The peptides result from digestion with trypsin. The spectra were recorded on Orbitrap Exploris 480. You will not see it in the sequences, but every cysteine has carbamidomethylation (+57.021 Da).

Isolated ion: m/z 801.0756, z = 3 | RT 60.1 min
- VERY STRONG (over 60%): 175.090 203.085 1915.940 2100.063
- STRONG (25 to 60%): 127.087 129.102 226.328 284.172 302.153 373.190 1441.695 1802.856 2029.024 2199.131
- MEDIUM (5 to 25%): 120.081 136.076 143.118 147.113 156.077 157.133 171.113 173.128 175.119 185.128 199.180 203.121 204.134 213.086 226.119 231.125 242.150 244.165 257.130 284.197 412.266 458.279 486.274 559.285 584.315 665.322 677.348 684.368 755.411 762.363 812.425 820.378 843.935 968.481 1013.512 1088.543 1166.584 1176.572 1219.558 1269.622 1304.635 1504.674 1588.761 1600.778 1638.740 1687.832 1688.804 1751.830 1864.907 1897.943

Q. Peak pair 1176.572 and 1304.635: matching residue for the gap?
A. The gap equals 128.063 and corresponds to glutamine (Q), which has a residue mass of 128.059.

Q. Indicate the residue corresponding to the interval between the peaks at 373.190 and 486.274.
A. Between the peaks lies a gap of 113.084, matching leucine or isoleucine (L/I), for which the residue mass is 113.084.

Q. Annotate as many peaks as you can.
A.
120.081,imm(F)
129.102,y1-H2O+
136.076,imm(Y)
143.118,internal-VA-CO
147.113,y1+
157.133,internal-AL-CO
171.113,internal-VA
175.090,a2+
185.128,internal-AL
203.085,b2+
284.172,y2+
284.197,internal-VAL
302.153,b3+
373.190,b4+
412.266,y3+
458.279,a5+
486.274,b5+
584.315,y5+
1013.512,y9+
1176.572,y10+
1304.635,y11+
1441.695,y12+
1588.761,y13+
1687.832,y14+
1802.856,y15+
1897.943,y16-H2O+
1915.940,y16+
2029.024,y17+
2100.063,y18+
2199.131,y19+

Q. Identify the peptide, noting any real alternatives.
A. AMVALIDVFHQYSGREGDKHK
Probability: 0.99

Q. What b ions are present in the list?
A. b2, b3, b4 and b5.

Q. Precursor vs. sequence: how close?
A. The deviation from the calculated m/z of 801.0742 is +1.7 ppm.

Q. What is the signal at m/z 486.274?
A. Ion: b5+. m/z: 486.274. Corresponds to the first 5 residues (AMVAL), charge 1+.